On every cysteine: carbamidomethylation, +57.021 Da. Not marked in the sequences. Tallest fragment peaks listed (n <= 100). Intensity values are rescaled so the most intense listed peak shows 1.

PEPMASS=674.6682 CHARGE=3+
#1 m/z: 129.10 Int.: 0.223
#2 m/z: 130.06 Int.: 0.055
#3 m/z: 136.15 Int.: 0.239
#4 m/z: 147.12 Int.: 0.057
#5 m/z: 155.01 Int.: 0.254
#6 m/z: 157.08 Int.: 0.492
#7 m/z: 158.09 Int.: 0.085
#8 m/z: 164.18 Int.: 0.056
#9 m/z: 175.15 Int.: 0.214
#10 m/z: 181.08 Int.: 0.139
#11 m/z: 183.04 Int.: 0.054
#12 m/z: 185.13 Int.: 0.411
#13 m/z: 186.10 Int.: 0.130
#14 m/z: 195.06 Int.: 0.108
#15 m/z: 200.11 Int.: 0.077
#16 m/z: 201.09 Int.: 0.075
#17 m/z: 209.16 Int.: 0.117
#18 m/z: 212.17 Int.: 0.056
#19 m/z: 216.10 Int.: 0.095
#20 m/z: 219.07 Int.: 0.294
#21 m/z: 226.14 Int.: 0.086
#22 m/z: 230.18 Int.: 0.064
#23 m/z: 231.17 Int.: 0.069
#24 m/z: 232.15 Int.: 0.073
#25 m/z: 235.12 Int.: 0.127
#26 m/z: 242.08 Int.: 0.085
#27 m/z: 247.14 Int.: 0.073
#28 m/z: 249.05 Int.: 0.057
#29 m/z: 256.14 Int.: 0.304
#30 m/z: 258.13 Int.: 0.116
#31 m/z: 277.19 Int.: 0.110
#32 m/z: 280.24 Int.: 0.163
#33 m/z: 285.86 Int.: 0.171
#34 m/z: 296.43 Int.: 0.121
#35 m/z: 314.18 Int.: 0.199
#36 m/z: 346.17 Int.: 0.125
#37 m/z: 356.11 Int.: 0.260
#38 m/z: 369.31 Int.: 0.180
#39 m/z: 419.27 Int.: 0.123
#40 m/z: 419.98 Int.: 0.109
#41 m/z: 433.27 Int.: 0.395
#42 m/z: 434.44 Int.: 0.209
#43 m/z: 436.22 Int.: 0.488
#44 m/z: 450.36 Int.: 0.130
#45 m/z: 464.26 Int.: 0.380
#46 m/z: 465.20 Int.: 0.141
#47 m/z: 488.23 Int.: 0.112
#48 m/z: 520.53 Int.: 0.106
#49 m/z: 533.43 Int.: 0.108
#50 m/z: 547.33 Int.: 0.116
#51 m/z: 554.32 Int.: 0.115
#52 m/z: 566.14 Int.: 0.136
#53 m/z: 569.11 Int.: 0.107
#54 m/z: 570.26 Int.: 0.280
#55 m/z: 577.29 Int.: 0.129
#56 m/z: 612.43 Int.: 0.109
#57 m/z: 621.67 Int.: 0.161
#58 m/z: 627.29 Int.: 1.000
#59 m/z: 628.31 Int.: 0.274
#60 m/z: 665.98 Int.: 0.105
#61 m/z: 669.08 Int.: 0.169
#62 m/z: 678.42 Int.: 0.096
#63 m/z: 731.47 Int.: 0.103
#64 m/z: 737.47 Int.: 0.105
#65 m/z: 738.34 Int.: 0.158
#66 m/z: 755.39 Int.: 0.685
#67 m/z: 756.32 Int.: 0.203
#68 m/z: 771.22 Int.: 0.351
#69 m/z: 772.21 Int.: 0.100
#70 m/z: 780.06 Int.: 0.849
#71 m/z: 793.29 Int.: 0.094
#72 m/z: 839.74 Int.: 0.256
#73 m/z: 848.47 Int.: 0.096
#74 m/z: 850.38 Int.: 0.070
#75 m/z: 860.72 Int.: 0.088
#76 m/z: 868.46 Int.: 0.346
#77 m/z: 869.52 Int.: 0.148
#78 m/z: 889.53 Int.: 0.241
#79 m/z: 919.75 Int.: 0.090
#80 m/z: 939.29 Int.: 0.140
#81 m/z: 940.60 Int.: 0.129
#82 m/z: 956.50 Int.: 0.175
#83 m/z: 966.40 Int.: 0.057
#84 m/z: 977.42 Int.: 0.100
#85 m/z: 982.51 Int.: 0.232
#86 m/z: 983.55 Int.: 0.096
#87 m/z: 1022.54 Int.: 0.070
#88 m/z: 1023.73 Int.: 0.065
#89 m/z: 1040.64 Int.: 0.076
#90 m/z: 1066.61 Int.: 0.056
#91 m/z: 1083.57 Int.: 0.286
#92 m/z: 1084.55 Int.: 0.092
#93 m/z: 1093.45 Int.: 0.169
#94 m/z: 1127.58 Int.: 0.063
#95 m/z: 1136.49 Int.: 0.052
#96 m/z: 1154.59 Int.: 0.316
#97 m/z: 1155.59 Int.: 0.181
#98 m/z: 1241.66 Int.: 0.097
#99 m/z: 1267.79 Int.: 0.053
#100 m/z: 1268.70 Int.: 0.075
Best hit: ALAAHPGYSATNLQGHSGNR (almost certain, 99%)
Calculated mass: 2020.9827 Da; Bonds covered: 14 of 19; Protein: Retinol dehydrogenase 13 (MSMEG_5430, A0R3D1); Position in protein: 191-210; Species: Mycolicibacterium smegmatis
Peak annotations:
| m/z | ion |
|---|---|
| 136.15 | Y immonium |
| 157.08 | y(1)-H2O or a(2) |
| 164.18 | b(4) 2+ |
| 175.15 | y(1) |
| 185.13 | b(2) |
| 256.14 | b(3) |
| 285.86 | y(5) 2+ |
| 314.18 | y(6) 2+ |
| 346.17 | y(3) |
| 433.27 | y(4) |
| 464.26 | b(5) |
| 465.20 | b(5) 13C |
| 488.23 | y(14) 3+ |
| 570.26 | y(5) |
| 621.67 | y(12) 2+ |
| 627.29 | y(6) |
| 628.31 | y(6) 13C |
| 731.47 | y(14) 2+ |
| 738.34 | y(7)-NH3 |
| 755.39 | y(7) |
| 756.32 | y(7) 13C |
| 780.06 | y(15) 2+ |
| 848.47 | y(16) 2+ |
| 868.46 | y(8) or b(9) |
| 919.75 | y(18) 2+ |
| 982.51 | y(9) |
| 983.55 | y(9) 13C |
| 1022.54 | b(11)-H2O |
| 1040.64 | b(11) |
| 1066.61 | y(10)-NH3 |
| 1083.57 | y(10) |
| 1084.55 | y(10) 13C |
| 1154.59 | y(11) or b(12) |
| 1241.66 | y(12) |
| 1267.79 | b(13) |

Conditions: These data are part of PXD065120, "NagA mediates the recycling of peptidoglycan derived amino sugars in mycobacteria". In terms of species, the sample is from Mycolicibacterium smegmatis. Conditions of this sample: material: whole cells; medium: Middlebrook 7H9; time: mid-exponential phase (OD600 0.8); genotype: nagA deletion mutant. The protease used was trypsin. The experiment used Orbitrap Fusion as its mass spectrometer. Expect fragment mass errors of up to 0.5 m/z.